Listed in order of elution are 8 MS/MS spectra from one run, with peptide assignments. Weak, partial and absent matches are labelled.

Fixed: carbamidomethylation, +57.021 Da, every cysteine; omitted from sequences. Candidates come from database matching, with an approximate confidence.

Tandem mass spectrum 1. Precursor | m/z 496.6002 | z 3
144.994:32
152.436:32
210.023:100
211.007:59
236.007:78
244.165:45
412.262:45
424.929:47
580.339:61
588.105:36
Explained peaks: 244.165 is y2, 412.262 is y4, 580.339 is y6
Match: EKPAEQPQPAPAPK, probability 0.60 / something unlisted, probability 0.40

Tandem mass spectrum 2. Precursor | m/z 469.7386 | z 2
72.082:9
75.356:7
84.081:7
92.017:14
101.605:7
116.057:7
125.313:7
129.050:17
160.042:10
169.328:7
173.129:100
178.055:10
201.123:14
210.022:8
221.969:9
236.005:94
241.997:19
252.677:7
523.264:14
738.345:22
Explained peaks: 72.082 is immonium V, 173.129 is a2, 201.123 is b2, 523.264 is y4, 738.345 is y6
Match: TVSQSFNR, probability 0.90
Monoisotopic mass: 937.4617 Da
Precursor error: +1.0 ppm
Share of listed intensity explained: 41%
Bonds covered: 2 of 7

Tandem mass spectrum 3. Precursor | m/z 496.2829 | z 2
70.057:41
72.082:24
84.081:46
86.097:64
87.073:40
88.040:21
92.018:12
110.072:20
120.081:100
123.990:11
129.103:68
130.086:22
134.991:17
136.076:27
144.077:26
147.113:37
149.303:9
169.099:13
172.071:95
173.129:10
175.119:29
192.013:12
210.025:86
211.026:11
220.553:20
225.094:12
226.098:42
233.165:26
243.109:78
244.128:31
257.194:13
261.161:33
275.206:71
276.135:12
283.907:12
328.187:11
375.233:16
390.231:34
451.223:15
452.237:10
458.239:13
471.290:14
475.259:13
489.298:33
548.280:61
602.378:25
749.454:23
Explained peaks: 72.082 is immonium V, 84.081 is immonium K-NH3, 86.097 is immonium L/I, 88.040 is immonium D, 120.081 is immonium F, 129.103 is y1-H2O, 130.086 is y1-NH3, 144.077 is a2, 147.113 is y1, 172.071 is b2, 233.165 is int FL-CO, 243.109 is b3, 244.128 is int DK, 257.194 is y2-H2O, 261.161 is int FL, 275.206 is y2, 276.135 is int GAF, 328.187 is int LVD, 375.233 is y6 2+, 390.231 is y3, 471.290 is y4-H2O, 489.298 is y4, 602.378 is y5, 749.454 is y6
Match: NGAFLVDKK, probability 0.99
Monoisotopic mass: 990.5498 Da
Precursor error: +1.4 ppm
Share of listed intensity explained: 63%
Bonds covered: 7 of 8

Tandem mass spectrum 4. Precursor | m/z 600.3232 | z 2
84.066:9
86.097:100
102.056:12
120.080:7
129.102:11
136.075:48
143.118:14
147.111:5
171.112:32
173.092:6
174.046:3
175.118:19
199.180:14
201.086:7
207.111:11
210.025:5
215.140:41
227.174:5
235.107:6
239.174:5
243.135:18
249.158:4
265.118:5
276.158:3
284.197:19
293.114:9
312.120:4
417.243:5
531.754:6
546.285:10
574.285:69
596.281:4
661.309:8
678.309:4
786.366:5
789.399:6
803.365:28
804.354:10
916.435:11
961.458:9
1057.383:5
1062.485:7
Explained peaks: 86.097 is immonium L/I, 143.118 is a2, 171.112 is b2, 175.118 is y1, 199.180 is int IL-CO, 227.174 is int IL, 284.197 is b3, 574.285 is y6, 803.365 is y9, 916.435 is y10
Match: AVILGGDPSSGAR, probability 0.90
Monoisotopic mass: 1198.6306 Da
Precursor error: +1.0 ppm
Share of listed intensity explained: 51%
Bonds covered: 5 of 12
Probably co-isolated: LEEAYETGDKDEIER, 3+, precursor 599.61. Ions: 243.135 is b2, 417.243 is y3, 546.285 is y4, 661.309 is y5, 961.458 is y8

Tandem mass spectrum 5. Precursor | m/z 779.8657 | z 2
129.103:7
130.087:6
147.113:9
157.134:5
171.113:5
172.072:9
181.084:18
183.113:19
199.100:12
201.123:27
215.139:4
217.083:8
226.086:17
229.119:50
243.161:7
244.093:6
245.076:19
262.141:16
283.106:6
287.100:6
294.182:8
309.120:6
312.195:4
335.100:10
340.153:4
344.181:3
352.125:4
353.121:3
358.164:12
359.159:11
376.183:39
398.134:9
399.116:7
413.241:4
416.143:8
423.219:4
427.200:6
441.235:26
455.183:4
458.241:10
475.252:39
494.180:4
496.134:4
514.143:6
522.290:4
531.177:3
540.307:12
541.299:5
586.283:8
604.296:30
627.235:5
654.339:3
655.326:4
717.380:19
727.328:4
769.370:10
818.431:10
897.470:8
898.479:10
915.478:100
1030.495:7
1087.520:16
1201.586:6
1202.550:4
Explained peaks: 129.103 is y1-H2O, 130.087 is y1-NH3, 147.113 is y1, 172.072 is int NG, 201.123 is a2, 215.139 is int TL, 217.083 is int DE-CO, 229.119 is b2, 244.093 is int EN, 245.076 is int DE, 262.141 is y2, 287.100 is int NGD, 294.182 is int PTL-H2O, 312.195 is int PTL, 340.153 is b3-H2O, 344.181 is int TLE, 358.164 is b3, 359.159 is y3-NH3, 376.183 is y3, 416.143 is int DENG, 441.235 is int PTLE, 455.183 is b4-NH3, 458.241 is y8 2+, 475.252 is y4, 540.307 is int PTLEV, 586.283 is y5-H2O, 604.296 is y5, 627.235 is b6-NH3, 717.380 is y6, 818.431 is y7, 897.470 is y8-H2O, 915.478 is y8, 1030.495 is y9, 1087.520 is y10, 1201.586 is y11
Match: LDENGDPTLEVNDK, probability 0.99
Monoisotopic mass: 1557.7158 Da
Precursor error: +0.6 ppm
Share of listed intensity explained: 73%
Bonds covered: 12 of 13

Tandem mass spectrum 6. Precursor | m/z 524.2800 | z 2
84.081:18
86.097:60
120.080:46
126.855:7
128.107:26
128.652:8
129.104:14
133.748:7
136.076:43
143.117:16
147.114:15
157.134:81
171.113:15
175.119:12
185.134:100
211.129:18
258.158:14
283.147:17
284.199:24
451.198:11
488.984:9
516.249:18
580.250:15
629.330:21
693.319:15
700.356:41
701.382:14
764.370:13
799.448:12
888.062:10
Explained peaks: 86.097 is immonium L/I, 157.134 is a2, 175.119 is y1, 258.158 is y2-CH4SO, 284.199 is b3, 451.198 is y3, 580.250 is y4, 629.330 is y5-CH4SO, 693.319 is y5, 764.370 is y6
Match: ALVALEEM[Oxidation]R, probability 0.99
Monoisotopic mass: 1046.5430 Da
Precursor error: +2.3 ppm
Share of listed intensity explained: 37%
Bonds covered: 5 of 8

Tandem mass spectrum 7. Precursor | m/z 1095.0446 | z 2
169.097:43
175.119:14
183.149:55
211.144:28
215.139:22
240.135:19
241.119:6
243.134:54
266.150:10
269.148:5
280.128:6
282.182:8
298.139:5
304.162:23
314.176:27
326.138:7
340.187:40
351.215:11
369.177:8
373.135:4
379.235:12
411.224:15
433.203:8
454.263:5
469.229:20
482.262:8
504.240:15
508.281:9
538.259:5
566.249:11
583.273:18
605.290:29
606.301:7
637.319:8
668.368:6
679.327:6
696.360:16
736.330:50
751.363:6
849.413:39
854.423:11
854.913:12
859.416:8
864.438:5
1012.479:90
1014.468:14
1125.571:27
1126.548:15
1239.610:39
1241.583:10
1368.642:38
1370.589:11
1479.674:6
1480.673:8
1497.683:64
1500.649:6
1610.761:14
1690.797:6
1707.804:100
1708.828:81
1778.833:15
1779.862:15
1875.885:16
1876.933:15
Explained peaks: 169.097 is int AP, 175.119 is y1, 183.149 is int PI-CO, 211.144 is int PI, 215.139 is a2, 240.135 is int APA, 243.134 is b2, 266.150 is int PAP, 280.128 is int EAP-H2O, 282.182 is int API, 298.139 is int EAP, 304.162 is y2, 314.176 is b3, 340.187 is int PIE, 369.177 is int EAPA, 373.135 is int EEN, 379.235 is int PAPI, 411.224 is b4, 433.203 is y3, 454.263 is a5, 469.229 is int PIEE, 482.262 is b5, 504.240 is y4, 583.273 is int PIEEN, 605.290 is y5, 637.319 is int PAPIEE, 696.360 is int PIEENI, 736.330 is y6, 849.413 is y7, 854.423 is y14 2+, 1012.479 is y8, 1125.571 is y9, 1239.610 is y10, 1368.642 is y11, 1479.674 is y12-H2O, 1480.673 is y12-NH3, 1497.683 is y12, 1610.761 is y13, 1690.797 is y14-NH3, 1707.804 is y14, 1778.833 is y15, 1875.885 is y16
Match: IEAPAPIEENIYIMTAEER, probability 0.99
Monoisotopic mass: 2188.0722 Da
Precursor error: +1.1 ppm
Share of listed intensity explained: 80%
Bonds covered: 17 of 18

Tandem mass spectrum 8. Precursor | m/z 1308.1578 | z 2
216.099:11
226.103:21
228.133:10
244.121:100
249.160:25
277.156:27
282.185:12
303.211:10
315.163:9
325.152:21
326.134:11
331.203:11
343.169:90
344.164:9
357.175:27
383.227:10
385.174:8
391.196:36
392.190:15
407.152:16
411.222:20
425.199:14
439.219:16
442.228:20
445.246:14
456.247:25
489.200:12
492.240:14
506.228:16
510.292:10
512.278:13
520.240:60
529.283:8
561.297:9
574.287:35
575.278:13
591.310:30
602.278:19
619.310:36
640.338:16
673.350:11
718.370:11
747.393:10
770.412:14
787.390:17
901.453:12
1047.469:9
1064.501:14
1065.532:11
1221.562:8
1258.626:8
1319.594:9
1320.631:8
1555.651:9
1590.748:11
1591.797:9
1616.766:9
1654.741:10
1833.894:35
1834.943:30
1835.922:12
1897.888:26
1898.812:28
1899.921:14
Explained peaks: 249.160 is a2, 277.156 is b2, 357.175 is int LNE, 383.227 is int PALT, 391.196 is b3, 442.228 is int NEVV, 456.247 is int LNEV, 506.228 is int TEQF, 520.240 is b4, 561.297 is y5, 591.310 is a5, 602.278 is b5-NH3, 619.310 is b5, 718.370 is b6, 747.393 is y7, 1258.626 is y11, 1616.766 is y14
Match: YLNEVVPALTEQFNYSSVM[Oxidation]AVPK, probability 0.90
Monoisotopic mass: 2614.2989 Da
Precursor error: +0.8 ppm
Share of listed intensity explained: 31%
Bonds covered: 9 of 22

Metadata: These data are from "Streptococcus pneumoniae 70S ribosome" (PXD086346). Sample source (organism): Streptococcus pneumoniae TIGR4. The study checks for ribosomal protein bL27 and its N-terminal processing in purified 70S ribosomes of Streptococcus pneumoniae. Ribosomes from wild-type TIGR4 are compared with those from a TIGR4 mutant lacking the Prp protease, one run each. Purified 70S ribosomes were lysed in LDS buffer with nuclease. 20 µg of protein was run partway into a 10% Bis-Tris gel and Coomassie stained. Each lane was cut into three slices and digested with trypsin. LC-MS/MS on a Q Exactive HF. The sample: strain: TIGR4; material: purified 70S ribosome; extract: in-gel trypsin digest, three gel slices. Digestion protease: trypsin. Instrument = Q Exactive HF.